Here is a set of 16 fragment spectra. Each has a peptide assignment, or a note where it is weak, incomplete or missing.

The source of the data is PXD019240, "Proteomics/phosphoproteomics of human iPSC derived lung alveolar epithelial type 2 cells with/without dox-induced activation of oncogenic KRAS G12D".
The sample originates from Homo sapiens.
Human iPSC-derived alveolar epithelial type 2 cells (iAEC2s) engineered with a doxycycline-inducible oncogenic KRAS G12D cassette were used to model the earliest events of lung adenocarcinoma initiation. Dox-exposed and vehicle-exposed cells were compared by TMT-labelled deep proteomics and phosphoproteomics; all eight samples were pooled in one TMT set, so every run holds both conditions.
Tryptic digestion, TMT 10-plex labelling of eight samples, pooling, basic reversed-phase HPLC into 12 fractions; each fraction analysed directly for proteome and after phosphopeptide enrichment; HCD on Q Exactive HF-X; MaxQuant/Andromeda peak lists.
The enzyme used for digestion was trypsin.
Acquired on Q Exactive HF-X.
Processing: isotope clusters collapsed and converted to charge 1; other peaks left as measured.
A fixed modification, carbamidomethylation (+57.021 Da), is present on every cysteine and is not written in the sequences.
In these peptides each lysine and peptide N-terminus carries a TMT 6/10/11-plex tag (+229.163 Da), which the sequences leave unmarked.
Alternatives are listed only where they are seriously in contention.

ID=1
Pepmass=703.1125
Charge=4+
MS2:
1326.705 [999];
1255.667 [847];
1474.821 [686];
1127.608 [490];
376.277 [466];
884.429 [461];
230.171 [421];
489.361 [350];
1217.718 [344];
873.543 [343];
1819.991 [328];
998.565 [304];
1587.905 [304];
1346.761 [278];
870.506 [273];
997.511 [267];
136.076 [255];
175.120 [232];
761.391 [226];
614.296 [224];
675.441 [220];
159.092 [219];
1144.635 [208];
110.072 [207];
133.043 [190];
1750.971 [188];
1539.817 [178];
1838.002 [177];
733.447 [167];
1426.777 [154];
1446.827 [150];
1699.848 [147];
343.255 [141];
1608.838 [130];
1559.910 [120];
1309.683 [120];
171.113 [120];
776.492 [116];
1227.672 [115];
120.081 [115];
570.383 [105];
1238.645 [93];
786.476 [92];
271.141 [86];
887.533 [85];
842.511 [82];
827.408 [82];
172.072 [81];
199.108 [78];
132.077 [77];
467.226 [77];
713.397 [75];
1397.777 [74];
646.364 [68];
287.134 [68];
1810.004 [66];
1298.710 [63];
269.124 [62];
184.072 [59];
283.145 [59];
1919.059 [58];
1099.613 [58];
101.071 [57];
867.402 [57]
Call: LINYHQEQAVNCLLGNVFYER (confidence 99%)
Calculated mass: 2808.4220 Da
Mass error: -0.4 ppm
Share of listed intensity explained: 56%
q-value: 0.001
Protein's organism: Homo sapiens
Explained peaks: 175.120 y1 | 467.226 y3 | 614.296 y4 | 827.408 y6 | 884.429 y7 | 997.511 y8 | 343.255 b1 | 570.383 b3 | 733.447 b4 | 870.506 b5 | 998.565 b6 | 1127.608 b7 | 1255.667 b8 | 1326.705 b9 | 713.397 b10²⁺ | 1539.817 b11 | 1699.848 b12 | 287.134 y2-NH3 | 867.402 y7-NH3 | 1238.645 b8-NH3 | 1309.683 b9-NH3 | 842.511 a5 | 1099.613 a7 | 1227.672 a8 | 1298.710 a9 | 171.113 int(AV) | 172.072 int(GN) | 271.141 int(GNV) | 101.071 Imm-Q | 110.072 Imm-H | 120.081 Imm-F | 133.043 Imm-C(cam) | 136.076 Imm-Y | 230.171 whole tag

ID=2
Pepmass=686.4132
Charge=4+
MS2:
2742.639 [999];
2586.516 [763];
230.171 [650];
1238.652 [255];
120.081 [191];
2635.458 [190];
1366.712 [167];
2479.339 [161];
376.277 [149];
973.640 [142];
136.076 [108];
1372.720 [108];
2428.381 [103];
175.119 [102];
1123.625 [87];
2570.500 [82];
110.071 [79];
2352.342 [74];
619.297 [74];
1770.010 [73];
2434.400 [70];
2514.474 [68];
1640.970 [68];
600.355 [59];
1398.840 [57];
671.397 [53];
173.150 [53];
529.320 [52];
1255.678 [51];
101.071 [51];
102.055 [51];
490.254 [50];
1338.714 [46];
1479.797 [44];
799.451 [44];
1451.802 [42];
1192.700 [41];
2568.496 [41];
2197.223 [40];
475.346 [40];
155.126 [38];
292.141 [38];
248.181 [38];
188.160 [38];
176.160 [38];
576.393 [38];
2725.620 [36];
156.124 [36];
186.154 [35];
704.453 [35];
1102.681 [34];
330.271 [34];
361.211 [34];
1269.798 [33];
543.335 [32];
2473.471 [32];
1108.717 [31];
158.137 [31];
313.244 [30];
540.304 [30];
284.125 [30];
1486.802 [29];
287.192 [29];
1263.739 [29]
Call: GLEAAQIKELEELRQTVK (confidence 90%)
Calculated mass: 2741.6260 Da
Mass error: -0.8 ppm
Share of listed intensity explained: 42%
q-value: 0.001
Protein's organism: Homo sapiens
Explained peaks: 376.277 y1 | 475.346 y2 | 576.393 y3 | 704.453 y4 | 973.640 y6 | 1102.681 y7 | 287.192 b1 | 529.320 b3 | 600.355 b4 | 671.397 b5 | 799.451 b6 | 1269.798 b8 | 1398.840 b9 | 1640.970 b11 | 1770.010 b12 | 543.335 y7-NH3²⁺ | 2742.639 p | 101.071 Imm-Q | 102.055 Imm-E | 230.171 whole tag

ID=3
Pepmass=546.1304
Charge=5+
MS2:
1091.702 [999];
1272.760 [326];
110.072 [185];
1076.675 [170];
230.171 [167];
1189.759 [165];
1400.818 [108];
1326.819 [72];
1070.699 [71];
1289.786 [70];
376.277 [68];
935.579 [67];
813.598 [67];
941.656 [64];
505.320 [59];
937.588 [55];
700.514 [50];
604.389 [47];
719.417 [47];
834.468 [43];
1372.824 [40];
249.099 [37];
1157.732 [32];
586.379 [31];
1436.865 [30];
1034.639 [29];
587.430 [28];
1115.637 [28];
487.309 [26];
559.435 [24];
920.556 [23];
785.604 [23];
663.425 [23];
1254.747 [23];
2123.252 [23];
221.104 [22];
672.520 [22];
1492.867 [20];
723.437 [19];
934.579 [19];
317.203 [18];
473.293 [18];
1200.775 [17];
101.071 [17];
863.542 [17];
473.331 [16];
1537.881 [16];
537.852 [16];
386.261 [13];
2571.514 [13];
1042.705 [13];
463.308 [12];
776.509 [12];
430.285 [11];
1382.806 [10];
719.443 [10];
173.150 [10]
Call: KLIQESDQHLKDVEK (confidence 99%)
Calculated mass: 2725.6150 Da
Mass error: +0.2 ppm
Share of listed intensity explained: 56%
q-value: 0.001
Protein's organism: Homo sapiens
Explained peaks: 376.277 y1 | 505.320 y2 | 604.389 y3 | 719.417 y4 | 1076.675 y5 | 1189.759 y6 | 1326.819 y7 | 587.430 b1 | 700.514 b2 | 813.598 b3 | 941.656 b4 | 1070.699 b5 | 1157.732 b6 | 1272.760 b7 | 1400.818 b8 | 1537.881 b9 | 2123.252 b12 | 487.309 y2-H2O | 586.379 y3-H2O | 1436.865 y8-H2O | 1254.747 b7-H2O | 1382.806 b8-H2O | 559.435 a1 | 672.520 a2 | 785.604 a3 | 1042.705 a5 | 1372.824 a8 | 473.293 int(KD) | 723.437 int(HLKD) | 101.071 Imm-Q | 110.072 Imm-H | 230.171 whole tag

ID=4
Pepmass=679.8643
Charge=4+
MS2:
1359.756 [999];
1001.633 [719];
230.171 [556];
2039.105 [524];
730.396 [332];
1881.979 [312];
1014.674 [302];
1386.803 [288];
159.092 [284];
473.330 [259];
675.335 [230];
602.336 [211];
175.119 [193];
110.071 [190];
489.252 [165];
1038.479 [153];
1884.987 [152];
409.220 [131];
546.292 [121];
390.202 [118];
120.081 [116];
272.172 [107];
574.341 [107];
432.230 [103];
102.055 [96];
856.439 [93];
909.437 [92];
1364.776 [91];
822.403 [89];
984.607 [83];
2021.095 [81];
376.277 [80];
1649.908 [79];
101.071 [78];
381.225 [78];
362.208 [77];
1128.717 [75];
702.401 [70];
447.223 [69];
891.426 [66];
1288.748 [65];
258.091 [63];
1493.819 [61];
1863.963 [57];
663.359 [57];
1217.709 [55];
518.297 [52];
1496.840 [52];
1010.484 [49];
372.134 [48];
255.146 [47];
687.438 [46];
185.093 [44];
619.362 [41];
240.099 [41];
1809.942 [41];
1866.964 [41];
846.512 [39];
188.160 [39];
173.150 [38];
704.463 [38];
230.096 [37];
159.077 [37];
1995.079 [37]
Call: SDGLQWSAEQPCNPSKPK (confidence 99%)
Calculated mass: 2715.4259 Da
Mass error: +0.8 ppm
Share of listed intensity explained: 32%
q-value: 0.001
Protein's organism: Homo sapiens
Explained peaks: 376.277 y1 | 473.330 y2 | 1014.674 y5 | 1128.717 y6 | 1288.748 y7 | 432.230 b2 | 489.252 b3 | 602.336 b4 | 730.396 b5 | 1496.840 y9-NH3 | 574.341 a4 | 702.401 a5 | 372.134 int(PCN) | 101.071 Imm-Q | 102.055 Imm-E | 159.092 Imm-W | 230.171 whole tag

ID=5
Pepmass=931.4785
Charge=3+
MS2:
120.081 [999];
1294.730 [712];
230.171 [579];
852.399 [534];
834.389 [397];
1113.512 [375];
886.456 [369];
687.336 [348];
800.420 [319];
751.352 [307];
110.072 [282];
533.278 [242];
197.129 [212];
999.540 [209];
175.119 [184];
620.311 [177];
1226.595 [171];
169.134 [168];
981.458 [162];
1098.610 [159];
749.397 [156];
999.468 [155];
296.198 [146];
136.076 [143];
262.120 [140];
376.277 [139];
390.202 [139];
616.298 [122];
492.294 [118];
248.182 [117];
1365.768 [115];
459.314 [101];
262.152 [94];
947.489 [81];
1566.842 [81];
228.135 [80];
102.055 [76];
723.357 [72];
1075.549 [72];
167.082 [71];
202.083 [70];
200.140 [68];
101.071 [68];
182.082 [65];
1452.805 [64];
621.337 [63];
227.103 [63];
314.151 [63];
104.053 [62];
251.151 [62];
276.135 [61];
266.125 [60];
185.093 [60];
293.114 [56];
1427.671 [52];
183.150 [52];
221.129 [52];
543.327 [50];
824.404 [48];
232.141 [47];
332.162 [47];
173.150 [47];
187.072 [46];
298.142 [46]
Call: TSDSMTFNLNSAPVVLHQEFLGR (confidence 99%)
Calculated mass: 2791.4166 Da
Mass error: -1.0 ppm
Share of listed intensity explained: 78%
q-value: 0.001
Protein's organism: Homo sapiens
Explained peaks: 175.119 y1 | 232.141 y2 | 492.294 y4 | 621.337 y5 | 749.397 y6 | 886.456 y7 | 999.540 y8 | 1098.610 y9 | 1294.730 y11 | 1365.768 y12 | 1452.805 y13 | 1566.842 y14 | 533.278 b3 | 620.311 b4 | 751.352 b5 | 852.399 b6 | 999.468 b7 | 1113.512 b8 | 1226.595 b9 | 1427.671 b11 | 834.389 b6-H2O | 981.458 b7-H2O | 723.357 a5 | 824.404 a6 | 169.134 int(PV-CO) | 197.129 int(PV) | 200.140 int(NL-CO) | 202.083 int(NS) | 228.135 int(NL) | 251.151 int(LH) | 262.120 int(FN) | 266.125 int(HQ) | 296.198 int(PVV) | 390.202 int(EFL) | 101.071 Imm-Q | 102.055 Imm-E | 104.053 Imm-M | 110.072 Imm-H | 120.081 Imm-F | 230.171 whole tag

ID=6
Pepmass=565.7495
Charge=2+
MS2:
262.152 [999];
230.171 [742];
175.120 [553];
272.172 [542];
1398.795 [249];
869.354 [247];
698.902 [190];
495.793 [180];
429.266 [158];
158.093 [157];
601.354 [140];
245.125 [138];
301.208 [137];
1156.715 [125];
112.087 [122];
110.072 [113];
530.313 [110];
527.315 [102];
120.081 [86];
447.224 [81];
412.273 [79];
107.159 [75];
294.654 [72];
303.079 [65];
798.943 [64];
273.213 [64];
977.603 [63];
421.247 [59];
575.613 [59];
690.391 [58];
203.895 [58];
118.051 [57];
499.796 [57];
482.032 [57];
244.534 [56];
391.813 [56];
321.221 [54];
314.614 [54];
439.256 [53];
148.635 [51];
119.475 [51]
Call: no reliable match

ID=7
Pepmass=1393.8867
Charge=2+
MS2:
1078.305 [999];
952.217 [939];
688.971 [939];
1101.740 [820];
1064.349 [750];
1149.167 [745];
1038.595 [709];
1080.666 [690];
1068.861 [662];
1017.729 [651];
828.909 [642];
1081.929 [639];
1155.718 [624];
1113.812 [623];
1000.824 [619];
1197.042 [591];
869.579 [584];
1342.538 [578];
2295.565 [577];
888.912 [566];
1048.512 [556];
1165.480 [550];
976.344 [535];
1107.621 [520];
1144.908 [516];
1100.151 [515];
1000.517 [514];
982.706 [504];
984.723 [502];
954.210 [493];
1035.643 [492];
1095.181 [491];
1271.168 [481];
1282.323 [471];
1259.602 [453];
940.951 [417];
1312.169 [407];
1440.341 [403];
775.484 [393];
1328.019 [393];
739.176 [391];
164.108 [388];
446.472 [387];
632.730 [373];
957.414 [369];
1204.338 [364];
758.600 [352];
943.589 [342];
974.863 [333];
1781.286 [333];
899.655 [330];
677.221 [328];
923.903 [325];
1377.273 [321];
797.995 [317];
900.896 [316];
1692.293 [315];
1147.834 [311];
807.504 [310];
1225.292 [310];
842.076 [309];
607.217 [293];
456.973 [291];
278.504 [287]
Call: no confident match

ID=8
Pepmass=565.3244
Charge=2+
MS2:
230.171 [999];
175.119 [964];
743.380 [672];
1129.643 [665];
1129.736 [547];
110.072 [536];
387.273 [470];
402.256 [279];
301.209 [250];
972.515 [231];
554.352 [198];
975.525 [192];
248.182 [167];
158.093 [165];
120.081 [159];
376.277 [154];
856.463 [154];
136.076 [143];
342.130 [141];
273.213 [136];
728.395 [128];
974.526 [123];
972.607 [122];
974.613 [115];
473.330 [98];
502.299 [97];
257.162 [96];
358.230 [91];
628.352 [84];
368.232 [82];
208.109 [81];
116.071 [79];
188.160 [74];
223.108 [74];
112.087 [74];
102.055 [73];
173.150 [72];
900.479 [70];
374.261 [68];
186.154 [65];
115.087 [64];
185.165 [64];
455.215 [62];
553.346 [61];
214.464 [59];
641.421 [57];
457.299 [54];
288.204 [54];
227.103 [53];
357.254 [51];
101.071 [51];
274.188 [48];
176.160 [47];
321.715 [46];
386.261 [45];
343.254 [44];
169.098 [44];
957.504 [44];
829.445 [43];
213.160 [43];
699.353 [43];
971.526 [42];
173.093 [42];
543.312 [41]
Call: ATPEDLVR (confidence 80%)
Explained peaks: 175.119 y1 | 274.188 y2 | 387.273 y3 | 502.299 y4 | 728.395 y6 | 829.445 y7 | 301.209 b1 | 402.256 b2 | 628.352 b4 | 743.380 b5 | 856.463 b6 | 158.093 y1-NH3 | 257.162 y2-NH3 | 273.213 a1 | 374.261 a2 | 1129.643 p | 342.130 int(PED) | 455.215 int(PEDL) | 102.055 Imm-E | 112.087 Imm-R-NH3 | 230.171 whole tag

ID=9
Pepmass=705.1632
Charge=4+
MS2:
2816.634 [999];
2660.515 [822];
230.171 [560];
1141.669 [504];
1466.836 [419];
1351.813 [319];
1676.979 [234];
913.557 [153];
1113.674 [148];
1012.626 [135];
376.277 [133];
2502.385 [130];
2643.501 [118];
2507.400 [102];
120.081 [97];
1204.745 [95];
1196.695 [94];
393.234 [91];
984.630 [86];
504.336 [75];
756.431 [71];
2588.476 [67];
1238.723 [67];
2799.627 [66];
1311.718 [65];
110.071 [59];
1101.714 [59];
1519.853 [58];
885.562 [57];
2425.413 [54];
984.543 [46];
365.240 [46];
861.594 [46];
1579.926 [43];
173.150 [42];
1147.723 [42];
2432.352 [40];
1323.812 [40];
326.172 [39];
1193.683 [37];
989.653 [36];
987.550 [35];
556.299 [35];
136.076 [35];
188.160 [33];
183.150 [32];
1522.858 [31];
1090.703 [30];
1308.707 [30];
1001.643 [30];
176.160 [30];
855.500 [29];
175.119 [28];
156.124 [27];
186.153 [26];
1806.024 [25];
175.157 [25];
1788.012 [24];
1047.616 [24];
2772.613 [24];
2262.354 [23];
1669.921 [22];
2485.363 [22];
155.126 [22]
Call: YYKVEPLDFGGTQKQK (confidence 99%)
Calculated mass: 2816.6248 Da
Mass error: -0.4 ppm
Share of listed intensity explained: 52%
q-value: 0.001
Protein's organism: Homo sapiens
Explained peaks: 376.277 y1 | 504.336 y2 | 861.594 y3 | 989.653 y4 | 1090.703 y5 | 1147.723 y6 | 1204.745 y7 | 1579.926 y10 | 1676.979 y11 | 1806.024 y12 | 2262.354 y14 | 2425.413 y15 | 393.234 b1 | 556.299 b2 | 913.557 b3 | 1012.626 b4 | 1141.669 b5 | 1238.723 b6 | 1351.813 b7 | 1466.836 b8 | 1788.012 y12-H2O | 365.240 a1 | 885.562 a3 | 984.630 a4 | 1113.674 a5 | 1323.812 a7 | 326.172 int(VEP) | 120.081 Imm-F | 136.076 Imm-Y | 230.171 whole tag

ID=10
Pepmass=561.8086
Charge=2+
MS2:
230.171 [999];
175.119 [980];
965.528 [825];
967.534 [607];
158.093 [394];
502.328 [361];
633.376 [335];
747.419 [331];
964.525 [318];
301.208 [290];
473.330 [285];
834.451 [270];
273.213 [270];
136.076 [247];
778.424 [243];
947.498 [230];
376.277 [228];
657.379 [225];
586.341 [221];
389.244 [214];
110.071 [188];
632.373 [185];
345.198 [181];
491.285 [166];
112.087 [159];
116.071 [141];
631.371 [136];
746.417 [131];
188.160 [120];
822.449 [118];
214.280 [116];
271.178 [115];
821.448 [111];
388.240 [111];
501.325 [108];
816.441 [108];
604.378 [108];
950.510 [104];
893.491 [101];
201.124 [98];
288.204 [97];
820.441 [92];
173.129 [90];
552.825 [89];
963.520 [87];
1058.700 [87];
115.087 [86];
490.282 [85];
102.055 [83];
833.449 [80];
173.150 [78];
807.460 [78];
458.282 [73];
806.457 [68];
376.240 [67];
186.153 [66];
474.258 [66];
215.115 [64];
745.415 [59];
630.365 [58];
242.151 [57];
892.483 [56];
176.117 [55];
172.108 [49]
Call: DLQAYAGR (confidence 75%)
Explained peaks: 175.119 y1 | 778.424 y7 | 345.198 b1 | 458.282 b2 | 586.341 b3 | 657.379 b4 | 820.441 b5 | 158.093 y1-NH3 | 215.115 y2-NH3 | 112.087 Imm-R-NH3 | 136.076 Imm-Y | 230.171 whole tag

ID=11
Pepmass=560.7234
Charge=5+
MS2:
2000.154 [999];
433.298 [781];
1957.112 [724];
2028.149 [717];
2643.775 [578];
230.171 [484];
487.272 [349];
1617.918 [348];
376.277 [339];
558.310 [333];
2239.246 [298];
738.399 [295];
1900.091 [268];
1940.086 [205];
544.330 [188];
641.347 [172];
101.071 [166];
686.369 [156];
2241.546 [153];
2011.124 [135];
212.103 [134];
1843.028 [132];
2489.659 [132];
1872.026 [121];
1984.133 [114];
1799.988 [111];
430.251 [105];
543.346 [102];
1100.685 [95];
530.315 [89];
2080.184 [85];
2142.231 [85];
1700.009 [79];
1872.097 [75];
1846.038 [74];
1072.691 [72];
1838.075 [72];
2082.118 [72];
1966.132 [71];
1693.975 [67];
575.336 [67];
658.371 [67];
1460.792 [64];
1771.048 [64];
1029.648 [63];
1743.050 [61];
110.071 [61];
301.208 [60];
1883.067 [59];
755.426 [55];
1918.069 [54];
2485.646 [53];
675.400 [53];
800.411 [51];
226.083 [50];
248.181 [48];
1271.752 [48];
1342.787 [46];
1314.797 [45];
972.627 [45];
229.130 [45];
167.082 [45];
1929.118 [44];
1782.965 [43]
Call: EQLQKQKEAEGSHGEGK (confidence 60%)
Explained peaks: 376.277 y1 | 433.298 y2 | 487.272 b2 | 543.346 b5²⁺ | 1700.009 b8 | 1771.048 b9 | 1900.091 b10 | 1957.112 b11 | 544.330 y3-H2O | 738.399 y5-H2O | 1883.067 b10-NH3 | 1940.086 b11-NH3 | 1872.097 a10 | 1929.118 a11 | 972.627 int(KQKE) | 101.071 Imm-Q | 110.071 Imm-H | 230.171 whole tag

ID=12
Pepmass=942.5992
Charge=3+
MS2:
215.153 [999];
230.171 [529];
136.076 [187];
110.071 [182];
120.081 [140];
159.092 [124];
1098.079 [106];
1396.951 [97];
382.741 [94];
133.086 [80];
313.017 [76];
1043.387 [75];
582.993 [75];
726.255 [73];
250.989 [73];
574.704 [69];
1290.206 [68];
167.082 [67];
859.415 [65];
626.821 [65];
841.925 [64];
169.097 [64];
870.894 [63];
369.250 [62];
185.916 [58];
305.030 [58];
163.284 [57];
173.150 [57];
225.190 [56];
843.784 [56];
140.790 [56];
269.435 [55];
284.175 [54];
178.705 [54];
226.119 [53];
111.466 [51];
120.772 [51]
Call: no confident match

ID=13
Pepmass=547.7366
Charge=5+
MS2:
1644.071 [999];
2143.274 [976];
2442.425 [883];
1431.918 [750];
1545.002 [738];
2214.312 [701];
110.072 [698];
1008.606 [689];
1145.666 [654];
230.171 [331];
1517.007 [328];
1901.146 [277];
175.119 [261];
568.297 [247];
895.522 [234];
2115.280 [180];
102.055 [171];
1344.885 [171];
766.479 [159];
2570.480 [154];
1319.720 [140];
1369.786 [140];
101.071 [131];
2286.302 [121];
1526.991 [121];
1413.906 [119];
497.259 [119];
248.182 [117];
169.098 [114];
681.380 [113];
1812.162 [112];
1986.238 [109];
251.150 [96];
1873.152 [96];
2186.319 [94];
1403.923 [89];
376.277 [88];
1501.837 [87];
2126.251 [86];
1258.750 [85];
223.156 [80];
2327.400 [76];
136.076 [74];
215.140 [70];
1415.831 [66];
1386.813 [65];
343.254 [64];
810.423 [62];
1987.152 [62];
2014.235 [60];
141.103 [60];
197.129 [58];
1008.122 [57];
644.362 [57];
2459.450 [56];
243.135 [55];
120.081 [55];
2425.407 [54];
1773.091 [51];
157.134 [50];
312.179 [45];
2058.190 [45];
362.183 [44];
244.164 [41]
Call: unknown

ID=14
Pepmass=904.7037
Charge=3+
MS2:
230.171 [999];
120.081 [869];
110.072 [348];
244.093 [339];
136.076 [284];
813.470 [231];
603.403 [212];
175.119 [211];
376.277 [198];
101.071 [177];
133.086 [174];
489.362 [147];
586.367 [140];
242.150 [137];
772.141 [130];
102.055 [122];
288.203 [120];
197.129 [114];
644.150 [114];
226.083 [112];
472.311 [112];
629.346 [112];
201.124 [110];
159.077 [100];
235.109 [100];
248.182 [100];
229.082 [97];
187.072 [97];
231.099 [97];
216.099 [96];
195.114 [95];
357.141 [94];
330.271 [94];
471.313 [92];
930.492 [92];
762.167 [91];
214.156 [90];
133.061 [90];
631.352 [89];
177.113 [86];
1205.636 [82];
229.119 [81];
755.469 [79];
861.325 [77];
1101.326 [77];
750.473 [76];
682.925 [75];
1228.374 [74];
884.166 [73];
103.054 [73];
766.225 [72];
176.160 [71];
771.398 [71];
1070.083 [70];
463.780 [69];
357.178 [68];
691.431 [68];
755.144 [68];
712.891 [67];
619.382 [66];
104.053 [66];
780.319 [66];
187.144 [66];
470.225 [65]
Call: unidentified

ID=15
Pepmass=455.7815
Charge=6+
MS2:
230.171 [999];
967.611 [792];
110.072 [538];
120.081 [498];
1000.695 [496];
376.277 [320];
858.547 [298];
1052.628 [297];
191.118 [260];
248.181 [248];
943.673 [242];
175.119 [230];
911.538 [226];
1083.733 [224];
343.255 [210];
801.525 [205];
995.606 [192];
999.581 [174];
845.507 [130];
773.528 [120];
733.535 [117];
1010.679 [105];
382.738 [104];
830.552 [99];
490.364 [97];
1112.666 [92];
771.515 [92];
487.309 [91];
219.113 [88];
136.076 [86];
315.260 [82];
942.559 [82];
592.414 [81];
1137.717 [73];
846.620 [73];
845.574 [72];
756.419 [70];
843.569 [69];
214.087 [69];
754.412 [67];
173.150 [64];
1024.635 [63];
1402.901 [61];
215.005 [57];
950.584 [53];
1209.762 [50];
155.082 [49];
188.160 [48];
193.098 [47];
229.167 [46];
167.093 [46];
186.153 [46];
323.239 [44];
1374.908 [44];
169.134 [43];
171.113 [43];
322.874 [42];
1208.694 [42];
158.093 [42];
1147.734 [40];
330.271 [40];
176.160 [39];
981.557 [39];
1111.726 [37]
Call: no reliable match

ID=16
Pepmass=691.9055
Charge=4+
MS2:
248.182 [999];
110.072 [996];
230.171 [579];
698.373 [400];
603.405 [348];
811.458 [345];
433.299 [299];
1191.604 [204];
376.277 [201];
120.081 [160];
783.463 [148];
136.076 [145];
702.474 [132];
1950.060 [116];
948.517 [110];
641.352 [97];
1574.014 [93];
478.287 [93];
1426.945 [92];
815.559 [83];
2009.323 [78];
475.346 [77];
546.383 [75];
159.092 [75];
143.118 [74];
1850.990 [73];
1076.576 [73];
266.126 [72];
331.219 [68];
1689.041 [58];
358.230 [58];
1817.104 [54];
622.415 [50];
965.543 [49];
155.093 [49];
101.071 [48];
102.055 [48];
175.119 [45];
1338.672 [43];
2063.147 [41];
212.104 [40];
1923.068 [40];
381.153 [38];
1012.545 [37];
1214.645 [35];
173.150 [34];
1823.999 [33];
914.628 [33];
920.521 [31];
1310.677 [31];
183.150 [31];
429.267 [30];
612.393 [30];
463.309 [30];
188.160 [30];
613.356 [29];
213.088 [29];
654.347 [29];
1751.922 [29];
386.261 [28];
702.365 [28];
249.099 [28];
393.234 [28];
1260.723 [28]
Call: none found